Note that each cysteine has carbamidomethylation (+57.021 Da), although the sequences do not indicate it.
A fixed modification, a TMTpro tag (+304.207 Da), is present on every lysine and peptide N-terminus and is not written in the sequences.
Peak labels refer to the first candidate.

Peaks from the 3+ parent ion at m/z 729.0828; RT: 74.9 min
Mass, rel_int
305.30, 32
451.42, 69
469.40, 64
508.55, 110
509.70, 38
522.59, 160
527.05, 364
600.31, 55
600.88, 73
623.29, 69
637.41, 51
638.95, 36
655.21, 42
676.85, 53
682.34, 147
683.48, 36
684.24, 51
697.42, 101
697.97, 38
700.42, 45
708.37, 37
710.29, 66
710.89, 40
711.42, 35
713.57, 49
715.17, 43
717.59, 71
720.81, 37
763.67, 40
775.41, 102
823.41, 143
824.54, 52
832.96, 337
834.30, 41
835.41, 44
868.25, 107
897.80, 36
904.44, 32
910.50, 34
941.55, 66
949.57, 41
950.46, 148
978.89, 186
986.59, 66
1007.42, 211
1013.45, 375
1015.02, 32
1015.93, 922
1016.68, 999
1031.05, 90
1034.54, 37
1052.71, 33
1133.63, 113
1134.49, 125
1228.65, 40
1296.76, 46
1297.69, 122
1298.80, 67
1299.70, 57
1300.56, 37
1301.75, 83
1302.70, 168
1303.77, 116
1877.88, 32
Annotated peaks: 451.42 = y1 +K, 522.59 = y2 +A, 637.41 = y3 +D, 823.41 = y5 +GE, 986.59 = y6 +Y, 1133.63 = y7 +F, 897.80 = y10 2+ +LKD, 469.40 = b3 2+ +SLK, 1052.71 = b4 +D, 527.05 = b4 2+, 600.31 = b5 2+ +F, 682.34 = b6 2+ +Y, 775.41 = b8 2+ +GE, 868.25 = b10 2+ +DA, 824.54 = y5 13C
Proposed peptide: SLKDFYGEDAK
Confidence: almost certain
Modified residues: only the fixed ones
Molecular formula: C81[13C]21H160N16[15N]6O29
Calculated mass: 2184.2248 Da
Precursor error: +0.8 ppm
Backbone bonds with an ion: 8 of 10
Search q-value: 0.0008
From protein: Aldehyde dehydrogenase, dimeric NADP-preferring (Aldh3a1, P47739)
Species: Mus musculus
Order not fixed by the main ion series: L2-K3, G7-E8

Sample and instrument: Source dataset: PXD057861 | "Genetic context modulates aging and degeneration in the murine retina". Source organism: Mus musculus. Conditions of this sample: material: retina; mixed conditions: nine mouse strains at 4, 12 and 18 months, both sexes, plus pooled carrier channel. Protease: trypsin. Instrument: Orbitrap Eclipse, CID. Fragments were measured at unit resolution, so match them within 0.5 m/z.